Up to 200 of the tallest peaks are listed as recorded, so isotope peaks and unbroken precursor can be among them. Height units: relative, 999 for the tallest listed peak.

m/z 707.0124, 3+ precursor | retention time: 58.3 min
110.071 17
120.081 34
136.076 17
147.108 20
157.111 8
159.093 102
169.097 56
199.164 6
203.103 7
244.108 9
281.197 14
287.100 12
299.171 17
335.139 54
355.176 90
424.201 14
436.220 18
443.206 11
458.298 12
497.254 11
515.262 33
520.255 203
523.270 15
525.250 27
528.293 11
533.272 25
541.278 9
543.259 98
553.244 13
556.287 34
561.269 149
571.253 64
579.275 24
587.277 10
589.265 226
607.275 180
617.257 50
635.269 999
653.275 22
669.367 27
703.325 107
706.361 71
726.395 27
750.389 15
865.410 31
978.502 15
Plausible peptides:
1. HFSALIGWNDLDNSISAMK | fairly confident
Elemental formula: C94H143N25O29S | Calculated monoisotopic mass: 2118.0204 Da | Precursor mass error: -2.4 ppm | Bonds covered: 8 of 18 | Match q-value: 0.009 | Neutral mass: 2118.015 Da | Order taken from the database: H1-A4, W8-D10, N13-I15, S16-K19
Annotated peaks: 159.093 is Imm-W | 556.287 is b5 | 120.081 is Imm-F | 865.410 is y8 | 669.367 is b6 | 726.395 is b7 | 436.220 is y4 | 110.071 is Imm-H | 978.502 is y9 | 750.389 is y7 | 424.201 is y8-H2O^2+ | 528.293 is a5 | 443.206 is b4

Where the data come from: The digesting enzyme was trypsin.